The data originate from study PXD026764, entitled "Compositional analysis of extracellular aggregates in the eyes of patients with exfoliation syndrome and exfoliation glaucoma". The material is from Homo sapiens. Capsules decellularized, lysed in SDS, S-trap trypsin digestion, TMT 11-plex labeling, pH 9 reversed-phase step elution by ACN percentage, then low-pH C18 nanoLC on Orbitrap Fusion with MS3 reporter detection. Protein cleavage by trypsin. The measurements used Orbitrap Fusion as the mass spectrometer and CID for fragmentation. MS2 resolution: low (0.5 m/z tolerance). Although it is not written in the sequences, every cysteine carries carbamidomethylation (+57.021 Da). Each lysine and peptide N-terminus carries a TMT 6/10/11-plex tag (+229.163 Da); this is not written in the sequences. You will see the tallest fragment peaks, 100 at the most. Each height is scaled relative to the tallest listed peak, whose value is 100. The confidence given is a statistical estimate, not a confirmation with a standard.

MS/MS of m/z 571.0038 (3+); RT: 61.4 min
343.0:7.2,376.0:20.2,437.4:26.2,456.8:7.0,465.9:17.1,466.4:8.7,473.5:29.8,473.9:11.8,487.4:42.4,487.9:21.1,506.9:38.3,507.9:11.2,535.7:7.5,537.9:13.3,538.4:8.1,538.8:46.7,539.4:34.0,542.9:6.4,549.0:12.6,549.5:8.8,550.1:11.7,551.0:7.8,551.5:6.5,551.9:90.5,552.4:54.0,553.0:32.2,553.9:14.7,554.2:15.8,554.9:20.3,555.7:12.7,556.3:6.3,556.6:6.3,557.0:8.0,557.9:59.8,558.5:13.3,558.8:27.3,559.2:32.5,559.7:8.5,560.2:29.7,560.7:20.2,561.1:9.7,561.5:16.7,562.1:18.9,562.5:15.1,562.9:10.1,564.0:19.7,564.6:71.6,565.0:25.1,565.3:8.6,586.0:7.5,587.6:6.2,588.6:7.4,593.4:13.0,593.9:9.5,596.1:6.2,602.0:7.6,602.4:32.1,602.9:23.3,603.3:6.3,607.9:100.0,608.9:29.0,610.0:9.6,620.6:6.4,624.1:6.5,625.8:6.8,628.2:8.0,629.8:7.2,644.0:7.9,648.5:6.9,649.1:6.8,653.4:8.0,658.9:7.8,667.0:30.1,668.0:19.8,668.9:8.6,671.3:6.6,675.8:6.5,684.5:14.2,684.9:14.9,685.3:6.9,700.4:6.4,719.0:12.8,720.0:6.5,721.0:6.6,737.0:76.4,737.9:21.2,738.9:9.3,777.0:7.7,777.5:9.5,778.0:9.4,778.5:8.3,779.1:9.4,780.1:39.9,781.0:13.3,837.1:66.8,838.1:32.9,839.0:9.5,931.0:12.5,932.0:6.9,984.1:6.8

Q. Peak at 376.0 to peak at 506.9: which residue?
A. Difference 130.9, in line with methionine (M) (residue mass 131.0).

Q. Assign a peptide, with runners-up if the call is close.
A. LPNLLGHETMK
Conf.: confident

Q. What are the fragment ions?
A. 343.0 = b1, 376.0 = y1, 437.4 = y5++, 465.9 = y6++, 487.4 = b7++, 506.9 = y2, 507.9 = y2 iso1, 551.9 = b8++, 564.6 = parent-H2O+++, 602.4 = b9++, 607.9 = y3, 608.9 = y3 iso1, 649.1 = b4-H2O, 667.0 = b4, 684.5 = y10++, 719.0 = y4-H2O, 737.0 = y4, 737.9 = y4 iso1, 780.1 = b5, 781.0 = b5 iso1, 837.1 = b6, 838.1 = b6 iso1

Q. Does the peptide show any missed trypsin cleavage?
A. None.